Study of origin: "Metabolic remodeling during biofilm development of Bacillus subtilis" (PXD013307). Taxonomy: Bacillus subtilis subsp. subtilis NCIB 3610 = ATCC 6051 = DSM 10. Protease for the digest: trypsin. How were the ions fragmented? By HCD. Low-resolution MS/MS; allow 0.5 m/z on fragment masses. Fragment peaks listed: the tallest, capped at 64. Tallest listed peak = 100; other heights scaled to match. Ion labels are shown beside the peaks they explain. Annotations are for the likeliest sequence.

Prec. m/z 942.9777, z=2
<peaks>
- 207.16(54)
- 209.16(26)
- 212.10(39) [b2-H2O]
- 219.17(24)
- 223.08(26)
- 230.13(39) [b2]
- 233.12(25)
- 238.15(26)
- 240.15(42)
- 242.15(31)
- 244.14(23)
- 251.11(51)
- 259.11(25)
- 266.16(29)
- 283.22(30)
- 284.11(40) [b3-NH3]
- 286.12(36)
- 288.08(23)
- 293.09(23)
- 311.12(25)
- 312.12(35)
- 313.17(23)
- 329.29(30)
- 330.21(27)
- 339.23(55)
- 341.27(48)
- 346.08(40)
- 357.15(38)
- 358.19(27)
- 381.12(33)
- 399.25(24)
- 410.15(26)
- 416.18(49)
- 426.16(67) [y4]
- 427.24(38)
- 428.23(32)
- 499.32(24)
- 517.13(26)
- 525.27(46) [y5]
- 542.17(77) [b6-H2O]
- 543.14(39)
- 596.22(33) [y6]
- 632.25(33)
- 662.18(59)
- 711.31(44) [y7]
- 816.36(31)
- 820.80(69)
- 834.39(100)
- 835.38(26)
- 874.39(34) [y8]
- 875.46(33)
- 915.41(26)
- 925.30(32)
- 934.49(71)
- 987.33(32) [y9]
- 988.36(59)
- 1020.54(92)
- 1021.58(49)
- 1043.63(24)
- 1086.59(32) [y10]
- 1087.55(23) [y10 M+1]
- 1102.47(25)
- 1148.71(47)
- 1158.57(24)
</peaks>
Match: QTAGSDPAAVIYDAVHAAK (99%)
Modifications: none
Precursor mass error: +1.6 ppm
Matched intensity: 21%
Bonds covered: 8 of 18
Observed mass: 1883.941 Da
Order not shown by the fragments: Q1-T2, A3-A9, H16-K19